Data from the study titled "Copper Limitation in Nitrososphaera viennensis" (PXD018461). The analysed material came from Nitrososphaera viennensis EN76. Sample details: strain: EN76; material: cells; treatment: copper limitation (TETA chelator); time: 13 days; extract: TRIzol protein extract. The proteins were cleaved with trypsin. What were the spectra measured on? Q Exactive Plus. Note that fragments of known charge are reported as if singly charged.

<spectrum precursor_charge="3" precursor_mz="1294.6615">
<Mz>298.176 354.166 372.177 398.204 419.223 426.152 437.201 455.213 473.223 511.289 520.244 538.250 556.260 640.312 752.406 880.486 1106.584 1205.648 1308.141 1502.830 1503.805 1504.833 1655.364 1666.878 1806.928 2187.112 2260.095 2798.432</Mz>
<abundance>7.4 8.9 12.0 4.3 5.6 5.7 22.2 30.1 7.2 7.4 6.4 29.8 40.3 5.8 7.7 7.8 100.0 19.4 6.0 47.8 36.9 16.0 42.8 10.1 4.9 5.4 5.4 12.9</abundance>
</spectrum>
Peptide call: EELTTPTGAALLANLAEGSVDYYPSIVPEKIGYGAGSK (probable, 90%)
Monoisotopic mass: 3880.9622 Da; Error: +0.1 ppm; Explained intensity: 63%; Protein: Nickel pincer cofactor biosynthesis protein LarC (NVIE_013770, A0A060HR12); Location: 202-239; Taxon: Nitrososphaera viennensis
Fragment annotation: internal PSI 298.176 | b3-18 354.166 | b3 372.177 | internal PTGAA 398.204 | y5 419.223 | b4-18 455.213 | b4 473.223 | internal PTGAAL 511.289 | b5-18 556.260 | y8 752.406 | y9 880.486 | y11 1106.584 | y12 1205.648 | y15 1502.830 | y21 2187.112 | y27 2798.432